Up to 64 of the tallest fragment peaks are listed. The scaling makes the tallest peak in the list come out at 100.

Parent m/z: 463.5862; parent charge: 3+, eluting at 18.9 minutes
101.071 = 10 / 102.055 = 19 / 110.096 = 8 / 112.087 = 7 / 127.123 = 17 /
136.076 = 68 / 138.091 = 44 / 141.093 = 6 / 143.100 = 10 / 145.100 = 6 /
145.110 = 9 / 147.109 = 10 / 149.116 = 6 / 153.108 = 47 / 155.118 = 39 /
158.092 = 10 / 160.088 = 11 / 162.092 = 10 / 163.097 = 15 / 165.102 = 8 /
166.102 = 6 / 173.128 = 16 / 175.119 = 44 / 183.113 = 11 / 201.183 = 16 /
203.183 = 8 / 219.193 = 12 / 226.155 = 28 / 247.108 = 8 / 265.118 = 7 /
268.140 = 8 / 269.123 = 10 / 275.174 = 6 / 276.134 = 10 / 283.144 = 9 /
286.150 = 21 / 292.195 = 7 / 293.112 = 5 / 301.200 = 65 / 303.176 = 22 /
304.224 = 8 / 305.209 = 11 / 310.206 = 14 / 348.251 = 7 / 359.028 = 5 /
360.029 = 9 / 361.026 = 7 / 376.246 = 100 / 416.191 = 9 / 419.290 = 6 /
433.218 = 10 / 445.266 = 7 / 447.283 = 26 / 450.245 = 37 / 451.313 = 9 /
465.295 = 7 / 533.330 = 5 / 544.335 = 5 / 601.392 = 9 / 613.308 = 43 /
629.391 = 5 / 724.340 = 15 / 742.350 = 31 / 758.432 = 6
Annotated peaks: immonium Q (101.071), immonium E (102.055), immonium R-NH3 (112.087), immonium Y (136.076), y1-NH3 (158.092), y1 (175.119), int EY-CO (265.118), int FQ (276.134), y2-NH3 (286.150), int EY (293.112), y2 (303.176), a1 (348.251), b1 (376.246), a2 (419.290), y3-NH3 (433.218), b2 (447.283), y3 (450.245), y4 (613.308), b4-H2O (629.391), y5-H2O (724.340), y5 (742.350), b5-H2O (758.432)
Possible peptides: {"(itraq8)-AASIEYFQR": "confident, 99%"}
Modifications: an iTRAQ 8-plex tag on the N-terminus; Molecular formula: C56[13C]7H97N16[15N]O18; Calculated mass: 1387.7403 Da; Error: -2.5 ppm; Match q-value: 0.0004; From protein: Phycobiliprotein ApcE (apcE, B0JW16); Protein positions: 212-220; Protein's organism: Microcystis aeruginosa; Measured neutral mass: 1387.737 Da; Order not shown by the fragments: S3-I4

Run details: Organism: Microcystis aeruginosa. Sample conditions: strain: FACHB-905; material: cells; medium: BG-11 with varied phosphorus; time: 7 days; mixed conditions: phosphorus 5.4 mg/L (2 replicates), 0.054 mg/L (3 replicates), 0 mg/L (3 replicates); fraction: SCX fraction 5. Cleaved with trypsin. Which instrument and fragmentation? Q Exactive HF and HCD.